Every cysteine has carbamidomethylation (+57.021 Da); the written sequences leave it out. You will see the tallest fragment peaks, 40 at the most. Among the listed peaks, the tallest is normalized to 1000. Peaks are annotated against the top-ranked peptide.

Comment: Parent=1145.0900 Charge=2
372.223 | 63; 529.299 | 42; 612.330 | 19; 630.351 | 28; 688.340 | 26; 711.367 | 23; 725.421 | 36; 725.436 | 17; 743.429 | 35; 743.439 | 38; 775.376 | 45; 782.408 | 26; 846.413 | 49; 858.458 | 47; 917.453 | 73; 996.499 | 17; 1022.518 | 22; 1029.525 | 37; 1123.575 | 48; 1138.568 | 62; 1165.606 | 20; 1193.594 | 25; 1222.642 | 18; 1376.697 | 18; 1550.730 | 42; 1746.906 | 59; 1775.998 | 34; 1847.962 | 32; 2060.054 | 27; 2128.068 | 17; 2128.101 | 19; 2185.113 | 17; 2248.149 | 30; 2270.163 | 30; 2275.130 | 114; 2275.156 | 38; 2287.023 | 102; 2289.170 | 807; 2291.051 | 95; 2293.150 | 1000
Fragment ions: 1022.518 y9; 1123.575 y10; 1222.642 y11; 1746.906 y17; 1847.962 y18; 711.367 b8; 782.408 b9; 2289.170 precursor
Putative IDs:
- AAEGITPAAGEVVTYNSVLAQ[Deamidated]AR (confidence 55%)
- AAEGITPAAGEVVTYN[Deamidated]SVLAQAR (confidence 30%)
The site of the modification is ambiguous.
Neutral mass: 2288.165 Da

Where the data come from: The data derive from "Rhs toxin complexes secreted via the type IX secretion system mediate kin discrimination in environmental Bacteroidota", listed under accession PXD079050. The material is from Chryseobacterium nematophagum. Conditions of this sample: material: culture supernatant (secreted proteins); genotype: wild type; time: overnight culture; extract: TCA precipitation. Enzymatic digestion was performed using trypsin. MS/MS acquired on timsTOF HT.